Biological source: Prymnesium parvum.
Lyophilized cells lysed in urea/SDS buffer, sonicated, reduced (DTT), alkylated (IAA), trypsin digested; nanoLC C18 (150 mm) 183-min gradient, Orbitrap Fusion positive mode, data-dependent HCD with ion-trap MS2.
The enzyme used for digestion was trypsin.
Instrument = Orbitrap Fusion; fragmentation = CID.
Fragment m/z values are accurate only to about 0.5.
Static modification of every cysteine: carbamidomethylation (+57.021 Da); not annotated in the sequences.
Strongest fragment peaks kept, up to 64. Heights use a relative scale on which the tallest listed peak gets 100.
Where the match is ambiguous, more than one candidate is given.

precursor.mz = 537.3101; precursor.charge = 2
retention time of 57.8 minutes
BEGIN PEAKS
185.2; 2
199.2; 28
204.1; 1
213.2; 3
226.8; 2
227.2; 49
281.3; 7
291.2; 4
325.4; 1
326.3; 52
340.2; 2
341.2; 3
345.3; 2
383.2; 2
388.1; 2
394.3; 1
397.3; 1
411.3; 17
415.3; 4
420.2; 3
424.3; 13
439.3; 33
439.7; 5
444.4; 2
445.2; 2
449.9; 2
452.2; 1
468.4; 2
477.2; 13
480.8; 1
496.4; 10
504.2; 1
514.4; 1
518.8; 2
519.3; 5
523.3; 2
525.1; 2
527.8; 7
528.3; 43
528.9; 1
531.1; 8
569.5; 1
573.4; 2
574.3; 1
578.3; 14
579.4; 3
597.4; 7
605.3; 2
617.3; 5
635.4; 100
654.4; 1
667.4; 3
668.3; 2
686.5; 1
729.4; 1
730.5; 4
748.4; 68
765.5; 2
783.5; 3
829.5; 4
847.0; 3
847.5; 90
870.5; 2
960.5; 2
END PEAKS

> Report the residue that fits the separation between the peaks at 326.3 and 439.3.
Peak-to-peak difference 113.0; matches leucine or isoleucine (L/I), residue mass 113.1.

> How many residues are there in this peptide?
11 residues long.

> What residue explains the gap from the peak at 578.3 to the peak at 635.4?
The match is glycine (G): gap 57.1, residue mass 57.0.

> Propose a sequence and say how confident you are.
LLVLGTGESGK (confidence 0.99)

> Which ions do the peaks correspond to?
y3	291.2
y4	420.2
y5	477.2
y6	578.3
y7	635.4
y8	748.4
y9	847.5
y9++	424.3
b2	227.2
b3	326.3
b4	439.3
b5	496.4
b6	597.4
b8	783.5
y7-H2O	617.3
y8-H2O	730.5
y9-H2O	829.5
y9-H2O++	415.3
a2	199.2
a4	411.3
a5	468.4
prec-H2O++	528.3

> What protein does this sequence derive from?
Uncharacterized protein (AB1Y20_019981, A0AB34JTT7), residues 40 to 50.

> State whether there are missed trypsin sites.
Count: 0.

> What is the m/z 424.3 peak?
m/z 424.3 is identified as y9++, representing the last 9 residues (VLGTGESGK), charge 2+.